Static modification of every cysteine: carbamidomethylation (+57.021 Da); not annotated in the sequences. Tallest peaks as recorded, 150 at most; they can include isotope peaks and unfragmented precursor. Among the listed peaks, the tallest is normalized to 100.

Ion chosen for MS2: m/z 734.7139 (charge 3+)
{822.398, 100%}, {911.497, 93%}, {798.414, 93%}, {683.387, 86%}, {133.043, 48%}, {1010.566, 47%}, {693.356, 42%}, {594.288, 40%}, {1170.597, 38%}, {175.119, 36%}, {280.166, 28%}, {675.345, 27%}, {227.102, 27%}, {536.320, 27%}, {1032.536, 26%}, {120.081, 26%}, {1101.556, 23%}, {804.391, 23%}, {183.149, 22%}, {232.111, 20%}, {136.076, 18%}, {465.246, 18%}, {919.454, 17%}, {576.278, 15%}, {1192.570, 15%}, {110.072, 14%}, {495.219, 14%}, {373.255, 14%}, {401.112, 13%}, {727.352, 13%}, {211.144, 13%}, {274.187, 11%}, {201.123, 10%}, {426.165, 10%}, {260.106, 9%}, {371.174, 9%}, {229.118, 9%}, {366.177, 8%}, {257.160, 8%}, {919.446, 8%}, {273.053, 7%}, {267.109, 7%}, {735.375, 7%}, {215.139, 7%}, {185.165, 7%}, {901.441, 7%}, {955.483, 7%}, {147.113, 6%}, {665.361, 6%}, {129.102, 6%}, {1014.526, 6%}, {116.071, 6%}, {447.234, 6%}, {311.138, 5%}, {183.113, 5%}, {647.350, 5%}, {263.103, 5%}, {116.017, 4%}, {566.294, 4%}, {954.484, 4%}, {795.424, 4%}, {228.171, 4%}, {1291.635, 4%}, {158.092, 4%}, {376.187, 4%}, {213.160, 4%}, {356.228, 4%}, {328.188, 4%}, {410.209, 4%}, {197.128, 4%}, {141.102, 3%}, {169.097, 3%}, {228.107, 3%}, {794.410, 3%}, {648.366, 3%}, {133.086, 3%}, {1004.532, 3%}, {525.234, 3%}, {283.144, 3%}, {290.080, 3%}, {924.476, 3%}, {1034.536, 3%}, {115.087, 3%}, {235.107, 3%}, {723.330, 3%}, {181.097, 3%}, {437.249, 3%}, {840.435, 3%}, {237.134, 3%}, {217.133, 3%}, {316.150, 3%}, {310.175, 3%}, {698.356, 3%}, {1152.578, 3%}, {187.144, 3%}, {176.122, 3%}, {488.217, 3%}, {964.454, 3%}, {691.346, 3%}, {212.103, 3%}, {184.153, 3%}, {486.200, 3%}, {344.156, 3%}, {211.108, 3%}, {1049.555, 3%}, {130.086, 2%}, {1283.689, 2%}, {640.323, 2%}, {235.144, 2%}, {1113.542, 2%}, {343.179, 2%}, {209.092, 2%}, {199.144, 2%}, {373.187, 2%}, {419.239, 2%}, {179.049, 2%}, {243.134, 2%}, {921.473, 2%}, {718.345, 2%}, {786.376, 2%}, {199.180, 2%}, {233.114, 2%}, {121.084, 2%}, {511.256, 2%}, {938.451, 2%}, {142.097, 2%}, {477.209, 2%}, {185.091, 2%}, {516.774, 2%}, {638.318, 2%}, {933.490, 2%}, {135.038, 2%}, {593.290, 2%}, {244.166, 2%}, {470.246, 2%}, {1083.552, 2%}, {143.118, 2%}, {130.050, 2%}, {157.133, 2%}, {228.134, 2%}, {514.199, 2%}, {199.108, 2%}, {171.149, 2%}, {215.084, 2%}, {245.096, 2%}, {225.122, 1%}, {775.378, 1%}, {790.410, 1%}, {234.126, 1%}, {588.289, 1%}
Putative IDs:
#1 EVVHEVEPLCVLDFYVVR [0.99]
Mods: only the fixed ones
Elemental formula: C101H156N24O29S
Monoisotopic mass: 2201.1191 Da
Error: +0.4 ppm
Explained intensity: 79%
Backbone bonds with an ion: 16 of 17
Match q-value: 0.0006
Observed mass: 2201.120 Da
Order taken from the database: E1-V2
What each peak is: 175.119 is y1 | 274.187 is y2 | 373.255 is y3 | 536.320 is y4 | 683.387 is y5 | 798.414 is y6 | 911.497 is y7 | 1010.566 is y8 | 1170.597 is y9 | 1283.689 is y10 | 229.118 is b2 | 328.188 is b3 | 465.246 is b4 | 594.288 is b5 | 693.356 is b6 | 822.398 is b7 | 919.454 is b8 | 1032.536 is b9 | 516.774 is b9(2+) | 1192.570 is b10 | 1291.635 is b11 | 158.092 is y1-NH3 | 257.160 is y2-NH3 | 356.228 is y3-NH3 | 1152.578 is y9-H2O | 211.108 is b2-H2O | 310.175 is b3-H2O | 447.234 is b4-H2O | 576.278 is b5-H2O | 675.345 is b6-H2O | 804.391 is b7-H2O | 901.441 is b8-H2O | 201.123 is a2 | 437.249 is a4 | 566.294 is a5 | 665.361 is a6 | 171.149 is int. VV-CO | 183.149 is int. PL-CO | 185.165 is int. VL-CO | 199.108 is int. EP-CO | 199.144 is int. VV | 209.092 is int. EP-H2O | 211.144 is int. PL | 213.160 is int. VL | 227.102 is int. EP | 232.111 is int. CV-CO | 235.107 is int. DF-CO | 237.134 is int. VH | 260.106 is int. CV | 263.103 is int. DF | 267.109 is int. HE | 283.144 is int. FY-CO | 311.138 is int. FY | 366.177 is int. VHE | 371.174 is int. PLC | 376.187 is int. LDF | 410.209 is int. FYV | 426.165 is int. DFY | 470.246 is int. PLCV | 488.217 is int. CVLD | 495.219 is int. HEVE | 525.234 is int. DFYV | 698.356 is int. PLCVLD | 110.072 is immonium H | 120.081 is immonium F | 133.043 is immonium C(cam) | 136.076 is immonium Y | 121.084 is immonium F isotope | 176.122 is y1 isotope | 184.153 is int. PL-CO isotope | 228.107 is int. EP isotope | 233.114 is int. CV-CO isotope

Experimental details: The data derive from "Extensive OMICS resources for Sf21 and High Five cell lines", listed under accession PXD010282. The study covers Spodoptera frugiperda and Trichoplusia ni. Sample conditions: strain: Sf21; material: cells; extract: tryptic peptides, high pH reversed-phase prefractionated; method: MaxQuant Andromeda peak list, HCD FTMS. Cleaved with trypsin. Fragments with a clear isotope pattern were recalculated as singly charged ions.